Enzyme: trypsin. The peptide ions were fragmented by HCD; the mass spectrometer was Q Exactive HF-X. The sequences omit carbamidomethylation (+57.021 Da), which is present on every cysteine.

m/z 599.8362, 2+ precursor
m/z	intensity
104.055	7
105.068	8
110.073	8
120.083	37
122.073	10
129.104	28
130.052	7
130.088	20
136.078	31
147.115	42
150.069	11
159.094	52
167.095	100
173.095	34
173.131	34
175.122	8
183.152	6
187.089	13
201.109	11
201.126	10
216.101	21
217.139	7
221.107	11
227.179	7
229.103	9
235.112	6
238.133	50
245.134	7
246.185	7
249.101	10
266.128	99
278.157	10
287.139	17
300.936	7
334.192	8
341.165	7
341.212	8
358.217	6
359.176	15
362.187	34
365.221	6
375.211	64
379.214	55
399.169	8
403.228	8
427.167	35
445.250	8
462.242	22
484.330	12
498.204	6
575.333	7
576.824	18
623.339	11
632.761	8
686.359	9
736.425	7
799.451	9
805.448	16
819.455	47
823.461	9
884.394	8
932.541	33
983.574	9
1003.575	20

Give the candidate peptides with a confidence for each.
  SQAILYSAFAK (confident, 99%)

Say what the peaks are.
120.083 Imm-F; 129.104 y1-H2O; 130.088 y1-NH3; 136.078 Imm-Y; 147.115 y1; 201.126 y2-NH3; 216.101 b2; 287.139 b3; 365.221 y3; 686.359 y6; 799.451 y7; 983.574 y9

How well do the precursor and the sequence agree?
Since the calculated m/z is 599.8270, the error works out to +15.4 ppm.

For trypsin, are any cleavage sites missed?
No, none.

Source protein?
Small ribosomal subunit protein uS7 (rpsG, A0A1D2LJ94, Brochothrix thermosphacta), residues 39 to 49.

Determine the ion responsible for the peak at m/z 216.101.
The ion b2 gives the peak at m/z 216.101; it corresponds to the first 2 residues (SQ), charge 1+.